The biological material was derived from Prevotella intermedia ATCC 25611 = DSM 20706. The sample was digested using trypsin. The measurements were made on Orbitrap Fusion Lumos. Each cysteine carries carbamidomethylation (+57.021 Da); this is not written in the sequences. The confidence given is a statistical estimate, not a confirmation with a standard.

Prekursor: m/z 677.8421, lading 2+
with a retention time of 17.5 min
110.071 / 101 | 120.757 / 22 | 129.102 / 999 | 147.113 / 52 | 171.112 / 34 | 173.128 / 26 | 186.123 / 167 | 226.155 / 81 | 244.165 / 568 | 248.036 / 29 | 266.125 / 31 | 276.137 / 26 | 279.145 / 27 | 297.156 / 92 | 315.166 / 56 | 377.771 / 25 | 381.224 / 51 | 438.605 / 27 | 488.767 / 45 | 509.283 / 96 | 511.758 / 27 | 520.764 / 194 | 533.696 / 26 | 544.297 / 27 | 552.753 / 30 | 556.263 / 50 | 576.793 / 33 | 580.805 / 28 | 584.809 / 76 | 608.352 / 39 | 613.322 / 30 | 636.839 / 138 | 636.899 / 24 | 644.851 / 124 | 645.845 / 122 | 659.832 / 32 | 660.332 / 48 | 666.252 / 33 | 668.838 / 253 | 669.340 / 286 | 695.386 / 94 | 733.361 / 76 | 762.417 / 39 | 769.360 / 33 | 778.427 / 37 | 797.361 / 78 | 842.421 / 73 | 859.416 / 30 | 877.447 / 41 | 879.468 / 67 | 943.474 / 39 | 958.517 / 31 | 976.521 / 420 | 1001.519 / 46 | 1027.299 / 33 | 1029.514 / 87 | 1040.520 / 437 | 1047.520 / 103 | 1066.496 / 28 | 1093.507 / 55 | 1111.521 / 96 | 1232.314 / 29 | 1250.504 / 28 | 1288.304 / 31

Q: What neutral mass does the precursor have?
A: Using (m/z − 1.00728) × 2, the mass is 1353.670 Da.

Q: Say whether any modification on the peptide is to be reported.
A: Yes, the peptide is modified: oxidation on M6.

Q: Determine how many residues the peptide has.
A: A total of 13 residues.

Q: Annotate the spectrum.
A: 110.071 (imm H), 129.102 (y1-H2O), 147.113 (y1), 186.123 (internal-GK), 226.155 (y2-H2O), 244.165 (y2), 266.125 (internal-GAH), 297.156 (b3-H2O), 315.166 (b3), 381.224 (y3), 488.767 (y10-CH4SO++), 509.283 (y5), 511.758 (y10-H2O++), 520.764 (y10++), 556.263 (b11++), 584.809 (y11++), 608.352 (y6), 613.322 (y12++), 645.845 (prec-CH4SO++), 668.838 (prec-H2O++), 669.340 (prec-H2O++ isotope), 695.386 (y7), 842.421 (y8), 879.468 (y9-CH4SO), 943.474 (y9), 976.521 (y10-CH4SO), 1040.520 (y10), 1047.520 (b11-CH4SO), 1093.507 (b11-H2O), 1111.521 (b11)

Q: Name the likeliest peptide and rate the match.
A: EGKPTM[Oxidation]SVGAHPK (0.99)